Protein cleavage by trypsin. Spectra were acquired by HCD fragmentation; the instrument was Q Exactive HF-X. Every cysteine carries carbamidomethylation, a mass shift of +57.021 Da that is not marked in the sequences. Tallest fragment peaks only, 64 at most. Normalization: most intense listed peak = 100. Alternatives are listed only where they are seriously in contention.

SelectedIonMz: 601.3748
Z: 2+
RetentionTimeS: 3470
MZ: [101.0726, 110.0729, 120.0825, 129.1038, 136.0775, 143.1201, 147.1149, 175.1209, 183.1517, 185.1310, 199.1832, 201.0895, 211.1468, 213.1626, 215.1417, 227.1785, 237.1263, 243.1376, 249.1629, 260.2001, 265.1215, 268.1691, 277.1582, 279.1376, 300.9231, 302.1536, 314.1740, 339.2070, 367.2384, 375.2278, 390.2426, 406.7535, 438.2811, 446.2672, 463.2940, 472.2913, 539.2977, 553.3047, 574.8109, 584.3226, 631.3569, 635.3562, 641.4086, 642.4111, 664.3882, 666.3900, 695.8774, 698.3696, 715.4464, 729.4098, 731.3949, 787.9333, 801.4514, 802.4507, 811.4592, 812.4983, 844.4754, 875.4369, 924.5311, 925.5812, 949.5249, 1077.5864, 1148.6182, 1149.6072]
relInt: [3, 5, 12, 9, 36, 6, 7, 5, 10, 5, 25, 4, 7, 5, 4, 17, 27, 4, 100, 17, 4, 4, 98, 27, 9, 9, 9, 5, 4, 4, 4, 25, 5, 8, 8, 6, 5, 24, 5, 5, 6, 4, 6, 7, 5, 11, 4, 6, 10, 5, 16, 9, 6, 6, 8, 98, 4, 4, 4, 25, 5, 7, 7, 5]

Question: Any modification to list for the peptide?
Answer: No, none.

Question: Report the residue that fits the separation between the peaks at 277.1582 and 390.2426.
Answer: The step is 113.0844; leucine or isoleucine (L/I) has residue mass 113.0841 and matches it.

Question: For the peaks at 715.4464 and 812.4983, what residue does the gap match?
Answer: Gap of 97.0519 observed, consistent with residue mass 97.0528 for proline (P).

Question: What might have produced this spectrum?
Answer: YIIPLGVADIK, 0.99

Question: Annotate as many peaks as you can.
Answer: 147.1149 [y1], 260.2001 [y2], 375.2278 [y3], 446.2672 [y4], 715.4464 [y7], 812.4983 [y8], 406.7535 [y8++], 925.5812 [y9], 463.2940 [y9++], 277.1582 [b2], 390.2426 [b3], 129.1038 [y1-H2O], 924.5311 [b9-H2O], 249.1629 [a2], 183.1517 [IP-CO internal], 199.1832 [II-CO internal], 211.1468 [IP internal], 227.1785 [II internal], 268.1691 [PLG internal], 367.2384 [PLGV internal], 553.3047 [PLGVAD internal], 136.0775 [Y immonium]

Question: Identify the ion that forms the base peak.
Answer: The peak at m/z 249.1629 is a2: the first 2 residues (YI), charge 1+, minus CO.

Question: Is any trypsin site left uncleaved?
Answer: There are none.